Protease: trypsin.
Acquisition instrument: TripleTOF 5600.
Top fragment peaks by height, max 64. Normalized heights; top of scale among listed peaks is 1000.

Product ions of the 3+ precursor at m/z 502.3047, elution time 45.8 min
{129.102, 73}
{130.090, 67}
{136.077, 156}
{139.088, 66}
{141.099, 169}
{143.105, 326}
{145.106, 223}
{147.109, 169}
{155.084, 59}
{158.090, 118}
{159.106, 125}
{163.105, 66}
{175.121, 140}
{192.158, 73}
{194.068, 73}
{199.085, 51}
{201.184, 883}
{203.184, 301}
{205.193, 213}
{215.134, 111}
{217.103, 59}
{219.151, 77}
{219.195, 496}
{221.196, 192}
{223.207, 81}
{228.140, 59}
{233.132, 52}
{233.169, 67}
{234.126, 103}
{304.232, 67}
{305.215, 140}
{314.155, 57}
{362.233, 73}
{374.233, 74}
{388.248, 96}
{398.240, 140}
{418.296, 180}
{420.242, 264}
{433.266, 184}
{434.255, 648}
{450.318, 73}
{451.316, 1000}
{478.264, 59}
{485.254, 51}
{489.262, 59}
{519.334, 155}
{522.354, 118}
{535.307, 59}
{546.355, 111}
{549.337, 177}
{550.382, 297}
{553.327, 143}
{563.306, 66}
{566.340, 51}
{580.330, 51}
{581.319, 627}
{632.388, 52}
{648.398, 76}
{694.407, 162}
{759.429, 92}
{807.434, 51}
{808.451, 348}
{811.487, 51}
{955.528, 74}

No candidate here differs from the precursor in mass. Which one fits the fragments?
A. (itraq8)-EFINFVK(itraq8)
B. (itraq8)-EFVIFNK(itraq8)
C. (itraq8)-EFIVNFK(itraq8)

A, (itraq8)-EFINFVK(itraq8). b and y ions that find a matching peak: 8 for A, 3 for B and 5 for C.

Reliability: 99%
Annotated peaks:
| m/z | ion |
|---|---|
| 434.255 | b1 |
| 451.316 | y1 |
| 550.382 | y2 |
| 553.327 | a2 |
| 563.306 | b2-H2O |
| 581.319 | b2 |
| 694.407 | b3 |
| 808.451 | b4 |
| 811.487 | y4 |
| 955.528 | b5 |